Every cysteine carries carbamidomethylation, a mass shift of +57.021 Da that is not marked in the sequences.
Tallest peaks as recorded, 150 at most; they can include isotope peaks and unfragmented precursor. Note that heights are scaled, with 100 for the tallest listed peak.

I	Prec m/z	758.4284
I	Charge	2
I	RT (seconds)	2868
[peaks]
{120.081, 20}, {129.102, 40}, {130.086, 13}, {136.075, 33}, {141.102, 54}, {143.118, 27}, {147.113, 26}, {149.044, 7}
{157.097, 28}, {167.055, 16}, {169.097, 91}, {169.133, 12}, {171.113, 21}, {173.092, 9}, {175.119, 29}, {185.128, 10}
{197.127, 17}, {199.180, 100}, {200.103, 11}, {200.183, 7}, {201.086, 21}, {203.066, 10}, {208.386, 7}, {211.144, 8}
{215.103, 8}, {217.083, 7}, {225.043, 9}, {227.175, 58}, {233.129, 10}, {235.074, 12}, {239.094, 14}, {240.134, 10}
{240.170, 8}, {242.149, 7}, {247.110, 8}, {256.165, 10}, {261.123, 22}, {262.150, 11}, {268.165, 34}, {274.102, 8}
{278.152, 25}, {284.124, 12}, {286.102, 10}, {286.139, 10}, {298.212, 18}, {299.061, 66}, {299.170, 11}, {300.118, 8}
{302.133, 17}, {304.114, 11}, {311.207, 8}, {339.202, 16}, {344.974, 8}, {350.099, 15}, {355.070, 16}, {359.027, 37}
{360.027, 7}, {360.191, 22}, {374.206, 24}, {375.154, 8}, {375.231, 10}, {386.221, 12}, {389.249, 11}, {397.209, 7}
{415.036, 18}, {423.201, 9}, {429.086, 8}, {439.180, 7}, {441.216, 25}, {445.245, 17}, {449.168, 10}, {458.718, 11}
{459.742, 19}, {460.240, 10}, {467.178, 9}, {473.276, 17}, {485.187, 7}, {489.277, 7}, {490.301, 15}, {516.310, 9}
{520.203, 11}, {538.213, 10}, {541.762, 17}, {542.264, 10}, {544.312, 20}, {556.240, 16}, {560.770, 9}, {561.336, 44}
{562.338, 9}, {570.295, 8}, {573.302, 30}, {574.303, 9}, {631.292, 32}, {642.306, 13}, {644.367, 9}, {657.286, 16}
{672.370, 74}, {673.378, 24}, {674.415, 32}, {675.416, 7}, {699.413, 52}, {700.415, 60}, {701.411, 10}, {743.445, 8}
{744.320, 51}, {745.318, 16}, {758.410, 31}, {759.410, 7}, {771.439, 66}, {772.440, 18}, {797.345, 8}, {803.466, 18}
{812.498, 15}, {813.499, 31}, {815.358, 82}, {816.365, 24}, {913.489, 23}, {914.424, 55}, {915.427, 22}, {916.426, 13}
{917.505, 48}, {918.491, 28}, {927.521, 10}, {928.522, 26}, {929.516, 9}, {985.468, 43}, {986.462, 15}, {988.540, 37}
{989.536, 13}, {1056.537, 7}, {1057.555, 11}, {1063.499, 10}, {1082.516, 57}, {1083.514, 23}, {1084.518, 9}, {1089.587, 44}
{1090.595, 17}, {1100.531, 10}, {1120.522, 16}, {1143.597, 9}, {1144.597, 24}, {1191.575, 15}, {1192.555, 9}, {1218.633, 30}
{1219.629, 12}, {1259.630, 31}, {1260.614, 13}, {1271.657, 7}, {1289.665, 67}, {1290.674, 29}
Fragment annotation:
y1+	175.12
a2+	199.18
a2+ iso1	200.18
b2+	227.18
internal-AET-H2O	284.12
b3+	298.21
internal-AET	302.13
y3+	389.25
y4-NH3+	473.28
y4+	490.30
y5-NH3+	544.31
y5+	561.34
y5+ iso1	562.34
y6+	674.42
y6+ iso1	675.42
y7+	803.47
y8+	917.51
y9+	988.54
y9+ iso1	989.54
y10+	1089.59
y10+ iso1	1090.60
y11+	1218.63
y11+ iso1	1219.63
y12-H2O+	1271.66
y12+	1289.67
y12+ iso1	1290.67
Best candidate: LIAETANEIATLTR
ID confidence: strong, 90%
Close rivals: none found
Formula: C65H114N18O23 | Monoisotopic mass: 1514.8304 Da | Precursor error: +7.8 ppm | Bond coverage: 11 of 13 | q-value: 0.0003 | Residues whose order the peaks leave open: L12-T13

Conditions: Proteins were digested with trypsin. Data were collected with HCD fragmentation on Q Exactive.